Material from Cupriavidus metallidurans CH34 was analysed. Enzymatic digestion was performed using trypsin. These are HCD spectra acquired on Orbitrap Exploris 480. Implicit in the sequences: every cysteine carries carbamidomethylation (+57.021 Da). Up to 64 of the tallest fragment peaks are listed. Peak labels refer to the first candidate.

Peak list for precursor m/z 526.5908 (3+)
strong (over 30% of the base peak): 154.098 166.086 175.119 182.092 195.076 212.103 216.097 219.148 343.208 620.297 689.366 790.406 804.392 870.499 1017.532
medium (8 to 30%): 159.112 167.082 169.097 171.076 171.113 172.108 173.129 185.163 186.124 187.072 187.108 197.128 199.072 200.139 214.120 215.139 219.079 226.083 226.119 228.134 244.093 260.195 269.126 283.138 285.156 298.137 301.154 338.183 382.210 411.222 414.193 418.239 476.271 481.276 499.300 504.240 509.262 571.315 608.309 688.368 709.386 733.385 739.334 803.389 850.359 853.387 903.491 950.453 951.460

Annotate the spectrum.
175.119 y1 +R | 418.239 y3 +KD | 620.297 y5 +SD | 733.385 y6 +I | 790.406 y7 +G | 903.491 y8 +I | 1017.532 y9 +N | 509.262 y9²⁺ | 244.093 b2 +NE | 226.083 b2-H2O | 216.097 a2 | 285.156 int NIG

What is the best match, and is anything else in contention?
NEMSVNIGISDKDR [0.99]